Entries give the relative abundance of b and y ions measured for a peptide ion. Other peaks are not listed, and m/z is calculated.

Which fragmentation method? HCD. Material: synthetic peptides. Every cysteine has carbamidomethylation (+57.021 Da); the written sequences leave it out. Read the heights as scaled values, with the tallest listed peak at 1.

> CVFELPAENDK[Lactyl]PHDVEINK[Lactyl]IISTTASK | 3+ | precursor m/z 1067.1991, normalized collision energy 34
1824.970 <0.34> = y16,
1332.690 <0.37> = y23^2+,
1276.148 <1.00> = y22^2+,
1013.047 <0.21> = y17^2+,
820.477 <0.27> = y8,
707.393 <0.54> = y7,
594.309 <0.67> = y6,
406.230 <0.23> = y4,
147.113 <0.52> = y1

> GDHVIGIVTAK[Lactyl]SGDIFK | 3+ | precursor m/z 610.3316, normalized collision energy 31
1422.722 <0.01> = b14,
1137.615 <0.02> = y10,
1038.547 <0.46> = y9,
963.526 <0.11> = b10,
937.499 <0.39> = y8,
892.489 <0.02> = b9,
866.462 <0.43> = y7,
841.941 <0.01> = b16^2+,
791.441 <0.32> = b8,
768.407 <0.01> = b15^2+,
711.865 <0.02> = b14^2+,
692.373 <0.99> = b7,
666.346 <1.00> = y6,
579.289 <0.79> = b6,
569.311 <0.03> = y10^2+,
519.777 <0.06> = y9^2+,
482.267 <0.03> = b10^2+,
469.253 <0.15> = y8^2+,
446.748 <0.09> = b9^2+,
433.735 <0.23> = y7^2+,
409.183 <0.32> = b4,
407.265 <0.24> = y3,
396.224 <0.05> = b8^2+,
346.690 <0.01> = b7^2+,
310.115 <0.26> = b3,
294.181 <0.42> = y2,
290.148 <0.08> = b6^2+,
173.056 <0.17> = b2,
147.113 <0.32> = y1

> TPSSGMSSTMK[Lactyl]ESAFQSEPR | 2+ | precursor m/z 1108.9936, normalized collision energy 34
1931.847 <0.08> = y17,
1844.815 <0.14> = y16,
1787.794 <0.11> = y15,
1656.753 <0.54> = y14,
1569.721 <0.40> = y13,
1482.689 <0.37> = y12,
1381.642 <0.37> = y11,
1250.601 <0.65> = y10,
1050.485 <0.64> = y9,
967.386 <0.05> = b10,
921.442 <0.70> = y8,
894.401 <0.03> = y15^2+,
834.410 <0.25> = y7,
763.373 <0.28> = y6,
648.266 <0.09> = b7,
616.305 <0.20> = y5,
561.234 <0.08> = b6,
488.246 <0.17> = y4,
430.193 <0.14> = b5,
401.214 <0.07> = y3,
373.172 <0.07> = b4,
286.140 <0.10> = b3,
272.172 <1.00> = y2,
199.108 <0.32> = b2,
175.119 <0.15> = y1

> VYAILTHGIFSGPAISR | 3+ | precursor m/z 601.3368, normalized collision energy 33
1356.731 <0.05> = b13,
1355.743 <0.08> = y13,
1242.659 <0.26> = y12,
1141.611 <0.46> = y11,
1004.552 <1.00> = y10,
968.556 <0.09> = b9,
947.531 <0.22> = y9,
855.472 <0.08> = b8,
851.967 <0.17> = y16^2+,
834.447 <0.72> = y8,
770.930 <0.35> = b15^2+,
770.436 <0.66> = y15^2+,
734.917 <0.20> = y14^2+,
687.378 <0.47> = y7,
678.869 <0.09> = b13^2+,
678.375 <0.17> = y13^2+,
621.833 <0.18> = y12^2+,
600.346 <0.31> = y6,
571.309 <0.59> = y11^2+,
543.325 <0.21> = y5,
447.260 <0.02> = b4,
446.272 <0.08> = y4,
375.235 <0.07> = y3,
334.176 <0.20> = b3,
300.677 <0.04> = y6^2+,
272.166 <0.12> = y5^2+,
263.139 <0.48> = b2,
262.151 <0.10> = y2,
175.119 <0.23> = y1

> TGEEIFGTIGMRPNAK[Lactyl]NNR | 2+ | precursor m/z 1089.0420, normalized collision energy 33
1774.879 <0.13> = b16,
1647.838 <0.11> = y14,
1292.630 <0.26> = b12,
1038.518 <0.12> = y18^2+,
945.486 <0.55> = y16^2+,
885.454 <0.88> = y7,
880.965 <0.30> = y15^2+,
824.423 <0.21> = y14^2+,
674.358 <0.11> = y5,
671.854 <0.10> = y11^2+,
615.312 <0.11> = y10^2+,
603.321 <0.13> = y4,
530.246 <0.23> = b5,
417.162 <1.00> = b4,
403.205 <0.11> = y3,
289.162 <0.14> = y2,
288.119 <0.35> = b3,
175.119 <0.75> = y1,
159.076 <0.11> = b2

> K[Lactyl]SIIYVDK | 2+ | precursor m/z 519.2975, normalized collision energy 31
837.472 <1.00> = y7,
750.440 <0.74> = y6,
677.387 <0.07> = b5,
637.356 <0.39> = y5,
524.271 <0.71> = y4,
514.324 <0.10> = b4,
401.239 <0.43> = b3,
361.208 <0.38> = y3,
288.155 <0.58> = b2,
262.140 <0.77> = y2,
147.113 <0.94> = y1

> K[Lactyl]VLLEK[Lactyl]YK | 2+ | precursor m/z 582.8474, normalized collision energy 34
964.571 <0.19> = y7,
865.503 <1.00> = y6,
752.419 <0.34> = y5,
655.403 <0.03> = b5,
639.335 <0.22> = y4,
510.292 <0.22> = y3,
413.276 <0.12> = b3,
310.176 <0.12> = y2,
300.192 <0.29> = b2,
147.113 <0.13> = y1